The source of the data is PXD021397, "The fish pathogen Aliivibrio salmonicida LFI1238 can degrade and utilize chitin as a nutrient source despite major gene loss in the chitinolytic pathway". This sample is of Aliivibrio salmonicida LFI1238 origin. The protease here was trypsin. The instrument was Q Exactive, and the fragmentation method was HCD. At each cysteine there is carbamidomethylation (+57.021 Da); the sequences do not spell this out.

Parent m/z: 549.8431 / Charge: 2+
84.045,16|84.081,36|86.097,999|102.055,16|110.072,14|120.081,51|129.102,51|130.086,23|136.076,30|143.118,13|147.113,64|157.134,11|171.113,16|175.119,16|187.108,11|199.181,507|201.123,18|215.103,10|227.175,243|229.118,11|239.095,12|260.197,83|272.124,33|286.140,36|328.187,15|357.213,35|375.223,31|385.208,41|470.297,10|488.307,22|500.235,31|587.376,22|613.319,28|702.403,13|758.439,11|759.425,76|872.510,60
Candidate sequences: {"LLIGDVIN[+0.9840]IK": "99%"}
Mods: deamidation on N8; Chemical formula: C51H91N11O15; From protein: Cell wall lytic enzyme (VSAL_I1622, B6EMC4); Position in protein: 127-136; Taxon: Aliivibrio salmonicida; Residues the ladder does not order: none
Peak identities: [(147.11, "y1"), (260.20, "y2"), (375.22, "y3"), (488.31, "y4"), (587.38, "y5"), (702.40, "y6"), (759.43, "y7"), (872.51, "y8"), (227.18, "b2"), (129.10, "y1-H2O"), (130.09, "y1-NH3"), (357.21, "y3-H2O"), (470.30, "y4-H2O"), (199.18, "a2"), (143.12, "IG-CO internal"), (171.11, "IG internal"), (187.11, "DV-CO internal"), (201.12, "IN[+0.9840]-CO internal"), (215.10, "DV internal"), (229.12, "IN[+0.9840] internal"), (272.12, "GDV internal"), (286.14, "IGD internal"), (328.19, "DVI internal"), (385.21, "IGDV internal"), (84.08, "imm K-NH3"), (86.10, "imm L/I")]